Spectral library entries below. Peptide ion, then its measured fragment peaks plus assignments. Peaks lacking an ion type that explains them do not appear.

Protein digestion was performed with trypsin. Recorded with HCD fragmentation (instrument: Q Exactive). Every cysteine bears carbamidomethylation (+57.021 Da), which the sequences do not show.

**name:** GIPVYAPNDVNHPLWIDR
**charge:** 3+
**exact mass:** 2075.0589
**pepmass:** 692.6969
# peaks
143.118=0.15 <a2>
169.133=0.82 <internal-PV-CO>
171.113=0.04 <b2>
175.119=0.12 <y1>
197.129=0.50 <internal-PV>
263.139=0.04 <internal-VY>
268.166=0.06 <b3>
327.131=0.11 <internal-PND>
360.191=0.26 <internal-PVY>
403.233=0.18 <y3>
426.198=0.05 <internal-PNDV>
431.228=0.14 <internal-PVYA>
540.245=0.06 <internal-PNDVN>
589.309=0.13 <y4>
635.990=0.13 <y16+++>
677.298=0.11 <internal-PNDVNH>
681.339=0.04 <y11-NH3++>
689.848=0.06 <y11++>
702.395=0.06 <y5>
729.863=0.14 <y12-NH3++>
738.373=1.00 <y12++>
765.383=0.09 <y13-NH3++>
773.892=0.45 <y13++>
799.446=0.68 <y6>
846.910=0.07 <y14-NH3++>
847.410=0.08 <y14-NH3++ 13C>
855.423=0.58 <y14++>
904.958=0.06 <y15++>
936.503=0.17 <y7>
953.476=0.04 <y16++>
953.986=0.05 <y16++ 13C>
954.482=0.07 <y16++ 13C2>
1050.548=0.24 <y8>
1149.616=0.06 <y9>
1475.747=0.19 <y12>
Confidence: good
Not ruled out: GIPVYAPDNVNHPLWIDR, speculative